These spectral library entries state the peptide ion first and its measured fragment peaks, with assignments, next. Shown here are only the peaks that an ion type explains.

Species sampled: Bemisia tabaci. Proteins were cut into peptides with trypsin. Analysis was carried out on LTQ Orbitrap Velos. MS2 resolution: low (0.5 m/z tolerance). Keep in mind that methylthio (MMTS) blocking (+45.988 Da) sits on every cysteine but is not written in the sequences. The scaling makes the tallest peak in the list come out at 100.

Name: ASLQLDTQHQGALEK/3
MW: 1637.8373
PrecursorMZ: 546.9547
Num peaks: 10
494.5 100 y13^3+
506.4 19 y9^2+
513.3 6 b5
514.3 2 b5 isotope
523.4 10 y14^3+
564.0 38 y10^2+
620.5 95 y11^2+
684.5 87 y12^2+
741.0 72 y13^2+
784.5 14 y14^2+
Conf.: very strong, 99%

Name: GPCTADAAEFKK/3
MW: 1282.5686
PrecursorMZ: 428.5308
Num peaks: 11
155.1 3 b2
347.6 8 y6^2+
396.2 16 y7-NH3^2+ or y7-H2O^2+
405.0 5 b4
409.9 22 y11^3+
422.1 4 y3
440.5 6 y8^2+
490.9 18 y9^2+
551.3 3 y4
565.3 100 y10^2+
591.2 2 b6
Conf.: very strong, 99%

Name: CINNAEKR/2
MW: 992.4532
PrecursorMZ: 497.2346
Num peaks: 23
175.1 15 y1
235.2 65 a2
303.4 65 y2
366.6 66 y6^2+
377.2 11 b3
486.3 11 y4-NH3
488.6 82 prec-H2O^2+
503.3 15 y4
504.3 6 y4 isotope
545.2 5 b5-NH3
562.2 12 b5
600.3 8 y5-NH3
617.3 35 y5
618.4 8 y5 isotope
673.2 7 b6-H2O
674.2 20 b6-NH3
675.3 6 b6-NH3 isotope
691.3 23 b6
714.4 41 y6-NH3
715.3 14 y6-NH3 isotope
731.4 100 y6
732.4 30 y6 isotope
819.3 5 b7
Conf.: very strong, 99%

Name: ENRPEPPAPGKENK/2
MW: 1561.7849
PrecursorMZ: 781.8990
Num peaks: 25
497.2 3 b4
608.2 6 b5-H2O
626.3 22 b5
627.3 6 b5 isotope
654.3 6 y6-H2O
660.5 2 y12^2+
672.4 17 y6
673.4 7 y6 isotope
717.7 26 y13^2+
723.3 2 b6
743.5 2 y7
773.1 100 prec-H2O^2+
863.4 3 a8
873.3 4 b8-H2O
891.3 24 b8
892.3 9 b8 isotope
919.4 3 y9-H2O
920.5 3 y9-NH3
921.4 1 y9-NH3 isotope
937.4 20 y9
938.4 11 y9 isotope
1163.5 2 y11
1164.5 2 y11 isotope
1173.4 4 b11
1174.5 3 b11 isotope
Conf.: very strong, 99%

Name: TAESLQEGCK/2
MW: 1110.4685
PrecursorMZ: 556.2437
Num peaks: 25
173.1 14 b2
461.4 17 y8-H2O^2+
470.3 26 y8^2+
482.2 24 y4
483.3 4 y4 isotope
484.3 10 b5-H2O
502.3 8 b5
505.8 7 y9^2+
547.1 64 prec-H2O^2+
593.3 4 y5-NH3
610.2 39 y5
611.3 7 y5 isotope
630.4 8 b6
723.3 20 y6
724.3 5 y6 isotope
741.4 3 b7-H2O
759.4 6 b7
792.4 3 y7-H2O
810.3 75 y7
811.3 19 y7 isotope
816.3 3 b8
921.3 6 y8-H2O
939.3 100 y8
940.3 29 y8 isotope
1010.3 3 y9
Conf.: very strong, 99%